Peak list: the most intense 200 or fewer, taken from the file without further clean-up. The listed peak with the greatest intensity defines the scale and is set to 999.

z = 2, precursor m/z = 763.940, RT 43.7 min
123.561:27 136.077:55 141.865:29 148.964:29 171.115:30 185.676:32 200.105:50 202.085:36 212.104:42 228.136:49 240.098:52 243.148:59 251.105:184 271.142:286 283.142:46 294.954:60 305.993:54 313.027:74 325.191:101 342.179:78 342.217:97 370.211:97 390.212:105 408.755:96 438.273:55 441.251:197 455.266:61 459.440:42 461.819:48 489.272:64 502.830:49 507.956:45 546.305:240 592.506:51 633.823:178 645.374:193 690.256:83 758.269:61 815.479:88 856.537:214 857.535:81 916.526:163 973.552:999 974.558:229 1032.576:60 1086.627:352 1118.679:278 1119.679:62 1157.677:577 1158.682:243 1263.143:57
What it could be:
* AAGAVALGTGLVGVGASR (secure, 99%)
Mods: none; Explained intensity: 62%; Cleavages seen: 10 of 17; Protein match: Rod outer segment membrane protein 1 (ROM1, Q03395)
Peak labels: 171.12 -> internal-AV; 200.11 -> b(3); 228.14 -> internal-GAV; 243.15 -> a(4); 271.14 -> b(4); 342.22 -> a(5); 370.21 -> b(5); 390.21 -> y(4); 441.25 -> b(6); 546.31 -> y(6); 645.37 -> y(7); 815.48 -> y(9); 916.53 -> y(10); 973.55 -> y(11); 974.56 -> y(11) iso1; 1086.63 -> y(12); 1157.68 -> y(13); 1158.68 -> y(13) iso1

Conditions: Species of origin: Homo sapiens. Fragmentation | HCD.